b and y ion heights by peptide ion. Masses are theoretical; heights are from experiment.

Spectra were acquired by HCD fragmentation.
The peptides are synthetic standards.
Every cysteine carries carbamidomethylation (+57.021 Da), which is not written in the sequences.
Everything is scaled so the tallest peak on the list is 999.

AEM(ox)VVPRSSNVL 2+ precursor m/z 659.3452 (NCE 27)
[772.431]=999 = y(7)
[447.191]=320 = b(4)
[871.500]=310 = y(8)
[348.122]=300 = b(3)
[970.568]=230 = y(9)
[546.259]=180 = b(5)
[544.264]=150 = b(10)++
[1087.520]=150 = b(10)
[593.798]=90 = b(11)++
[559.305]=70 = y(10)++
[201.087]=60 = b(2)
[1117.603]=60 = y(10)
[231.170]=40 = y(2)
[1186.589]=40 = b(11)
[132.102]=30 = y(1)
[675.378]=20 = y(6)
[973.477]=20 = b(9)
[519.277]=10 = y(5)
[623.827]=10 = y(11)++

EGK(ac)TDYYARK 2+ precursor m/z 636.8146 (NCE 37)
[916.452]=999 = y(7)
[700.378]=769 = y(5)
[815.405]=669 = y(6)
[537.314]=370 = y(4)
[357.177]=340 = b(3)
[572.293]=300 = y(9)++
[374.251]=220 = y(3)
[303.214]=100 = y(2)
[543.783]=80 = y(8)++
[147.113]=70 = y(1)
[1086.558]=40 = y(8)
[458.730]=30 = y(7)++
[1126.516]=30 = b(9)
[1143.579]=20 = y(9)
[187.071]=10 = b(2)
[408.206]=10 = y(6)++

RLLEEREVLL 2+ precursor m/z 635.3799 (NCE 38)
[1000.567]=999 = y(8)
[1113.651]=906 = y(9)
[512.319]=883 = b(4)
[758.441]=767 = y(6)
[641.362]=581 = b(5)
[399.235]=558 = b(6)++
[887.483]=534 = y(7)
[463.756]=488 = b(7)++
[569.833]=488 = b(9)++
[513.291]=441 = b(8)++
[245.186]=418 = y(2)
[629.398]=372 = y(5)
[132.102]=279 = y(1)
[383.277]=232 = b(3)
[270.192]=139 = b(2)